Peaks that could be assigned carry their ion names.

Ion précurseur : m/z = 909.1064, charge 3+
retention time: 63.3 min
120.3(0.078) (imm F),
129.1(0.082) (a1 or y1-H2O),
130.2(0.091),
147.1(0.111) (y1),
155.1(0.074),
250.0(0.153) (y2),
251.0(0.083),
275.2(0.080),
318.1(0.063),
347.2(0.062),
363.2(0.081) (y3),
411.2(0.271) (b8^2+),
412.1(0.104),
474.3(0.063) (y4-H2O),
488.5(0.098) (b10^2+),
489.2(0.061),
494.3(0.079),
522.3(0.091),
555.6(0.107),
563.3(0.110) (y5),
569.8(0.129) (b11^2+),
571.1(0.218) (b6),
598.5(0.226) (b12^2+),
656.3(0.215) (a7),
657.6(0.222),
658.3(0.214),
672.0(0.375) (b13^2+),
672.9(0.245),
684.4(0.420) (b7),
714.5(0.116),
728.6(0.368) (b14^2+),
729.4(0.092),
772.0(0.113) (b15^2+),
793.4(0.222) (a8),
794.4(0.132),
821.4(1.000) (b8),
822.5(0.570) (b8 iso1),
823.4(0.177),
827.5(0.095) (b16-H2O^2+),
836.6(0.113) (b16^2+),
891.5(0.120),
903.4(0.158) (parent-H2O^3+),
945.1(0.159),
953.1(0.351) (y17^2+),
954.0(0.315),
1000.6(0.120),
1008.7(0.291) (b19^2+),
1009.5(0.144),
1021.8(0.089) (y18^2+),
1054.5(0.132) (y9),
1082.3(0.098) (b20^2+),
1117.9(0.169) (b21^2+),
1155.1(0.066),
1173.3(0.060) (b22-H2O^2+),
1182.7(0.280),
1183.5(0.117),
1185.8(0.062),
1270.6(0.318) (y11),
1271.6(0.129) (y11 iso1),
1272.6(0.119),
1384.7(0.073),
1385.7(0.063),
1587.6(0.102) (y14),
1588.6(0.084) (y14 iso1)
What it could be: {"RSGAQAIHPGYGFLSENTEFAELCK": "99%"}
Formula: C120H181N33O38S
Error: +0.3 ppm
Cleavages seen: 16 of 24
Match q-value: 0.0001
Precursor neutral mass: 2724.297 Da
Order taken from the database: R1-A6, P9-G10, N17-E19

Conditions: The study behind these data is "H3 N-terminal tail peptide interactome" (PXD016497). The analysed material came from Xenopus laevis. Sample conditions: material: egg extract; extract: biotinylated H3.3 N-terminal tail peptide pull-down, streptavidin beads. Peptides were generated by digestion with trypsin. Instrument and fragmentation method: Orbitrap Fusion, HCD. Fragment tolerance: 0.5 m/z.